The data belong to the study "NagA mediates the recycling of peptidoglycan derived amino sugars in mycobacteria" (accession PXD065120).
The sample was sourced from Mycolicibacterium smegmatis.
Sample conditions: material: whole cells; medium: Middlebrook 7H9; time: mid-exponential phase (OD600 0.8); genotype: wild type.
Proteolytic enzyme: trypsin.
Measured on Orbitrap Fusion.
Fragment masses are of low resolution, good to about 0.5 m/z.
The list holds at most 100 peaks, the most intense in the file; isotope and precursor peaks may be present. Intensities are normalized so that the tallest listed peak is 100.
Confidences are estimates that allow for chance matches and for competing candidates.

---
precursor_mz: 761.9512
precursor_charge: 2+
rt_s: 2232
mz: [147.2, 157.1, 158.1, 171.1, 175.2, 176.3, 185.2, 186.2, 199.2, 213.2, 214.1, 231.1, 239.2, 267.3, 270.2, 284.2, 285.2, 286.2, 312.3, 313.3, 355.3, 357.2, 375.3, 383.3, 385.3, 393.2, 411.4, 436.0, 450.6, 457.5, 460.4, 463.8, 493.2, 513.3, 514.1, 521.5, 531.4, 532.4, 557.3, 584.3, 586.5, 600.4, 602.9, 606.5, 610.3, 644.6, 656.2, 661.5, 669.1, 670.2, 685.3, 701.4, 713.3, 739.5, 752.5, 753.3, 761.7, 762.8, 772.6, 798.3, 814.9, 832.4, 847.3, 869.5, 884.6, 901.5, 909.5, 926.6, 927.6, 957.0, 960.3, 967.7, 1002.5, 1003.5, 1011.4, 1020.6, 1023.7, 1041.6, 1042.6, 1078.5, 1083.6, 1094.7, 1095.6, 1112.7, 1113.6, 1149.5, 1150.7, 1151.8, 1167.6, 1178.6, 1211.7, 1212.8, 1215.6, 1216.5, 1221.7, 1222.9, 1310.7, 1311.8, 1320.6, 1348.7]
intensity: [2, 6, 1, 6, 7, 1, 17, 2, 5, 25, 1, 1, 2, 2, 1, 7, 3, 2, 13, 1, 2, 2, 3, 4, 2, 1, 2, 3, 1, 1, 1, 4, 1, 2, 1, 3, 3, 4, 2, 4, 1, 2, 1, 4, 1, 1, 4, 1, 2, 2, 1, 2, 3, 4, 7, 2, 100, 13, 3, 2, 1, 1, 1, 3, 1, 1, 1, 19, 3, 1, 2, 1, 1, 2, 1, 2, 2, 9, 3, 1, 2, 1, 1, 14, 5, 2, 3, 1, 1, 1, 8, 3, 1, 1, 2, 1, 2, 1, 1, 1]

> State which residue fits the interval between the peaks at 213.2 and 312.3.
The match is valine (V): gap 99.1, residue mass 99.1.

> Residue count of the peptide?
The peptide is 15 residues long.

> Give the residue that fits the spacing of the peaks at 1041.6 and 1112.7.
The interval measures 71.1 and matches alanine (A), residue mass 71.0.

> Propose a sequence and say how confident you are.
LVVVADGPATSRPLK
Estimated probability: 99%

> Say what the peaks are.
147.2 y1; 185.2 a2; 213.2 b2; 284.2 a3; 312.3 b3; 357.2 y3; 383.3 a4; 411.4 b4; 463.8 y9++; 521.5 y10++; 600.4 y5; 606.5 y12++; 656.2 y13++; 701.4 y6; 772.6 y7; 869.5 y8; 909.5 y9-NH3; 926.6 y9; 927.6 y9 iso1; 1041.6 y10; 1042.6 y10 iso1; 1094.7 y11-H2O; 1112.7 y11; 1113.6 y11 iso1; 1211.7 y12; 1212.8 y12 iso1; 1310.7 y13; 1311.8 y13 iso1

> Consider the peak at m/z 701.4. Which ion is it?
The identity of the m/z 701.4 peak is y6: the last 6 residues (TSRPLK), charge 1+.

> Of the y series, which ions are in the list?
y1, y3, y5, y6, y7, y8, y9, y10, y11, y12 and y13.